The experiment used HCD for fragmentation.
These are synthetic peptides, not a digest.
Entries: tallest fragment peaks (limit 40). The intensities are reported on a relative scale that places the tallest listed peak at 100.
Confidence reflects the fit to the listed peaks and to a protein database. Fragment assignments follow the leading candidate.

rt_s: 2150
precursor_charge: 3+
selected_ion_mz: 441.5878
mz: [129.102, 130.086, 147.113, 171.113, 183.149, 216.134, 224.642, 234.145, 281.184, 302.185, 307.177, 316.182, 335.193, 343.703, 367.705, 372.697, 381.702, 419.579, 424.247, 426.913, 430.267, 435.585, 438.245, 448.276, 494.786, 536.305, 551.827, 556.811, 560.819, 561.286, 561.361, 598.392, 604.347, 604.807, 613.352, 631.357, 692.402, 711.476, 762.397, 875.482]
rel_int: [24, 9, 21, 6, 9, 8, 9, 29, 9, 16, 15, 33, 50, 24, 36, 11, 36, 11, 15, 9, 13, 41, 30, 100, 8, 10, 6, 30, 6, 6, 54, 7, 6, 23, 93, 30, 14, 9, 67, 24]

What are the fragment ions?
y(1) +K (147.11), y(2) +S (234.15), y(3) +T (335.19), y(4) +L (448.28), y(4)^2 (224.64), y(5) +I (561.36), y(5)^2 (281.18), y(6) +M (692.40), y(9)^2 +RYT (556.81), y(10)^2 +L (613.35), b(5) (631.36), b(5)^2 (316.18), b(6) +M (762.40), b(6)^2 (381.70), b(7) +I (875.48), b(7)^2 (438.25), b(8)^2 +L (494.79), y(1)-H2O (129.10), y(1)-NH3 (130.09), y(2)-H2O (216.13), y(4)-H2O (430.27), y(10)-H2O^2 (604.35), b(5)-H2O^2 (307.18), b(6)-H2O^2 (372.70), b(9)-H2O^2 (536.31), a(2) (183.15), precursor-H2O^3 (435.59)

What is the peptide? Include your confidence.
PLRYTMILTSK
Certainty: 0.99

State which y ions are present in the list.
y1, y2, y3, y4, y5, y6, y9 and y10.

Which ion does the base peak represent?
m/z 448.276 = y(4); the last 4 residues (LTSK), charge 1+.

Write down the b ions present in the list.
b5, b6, b7 and b8.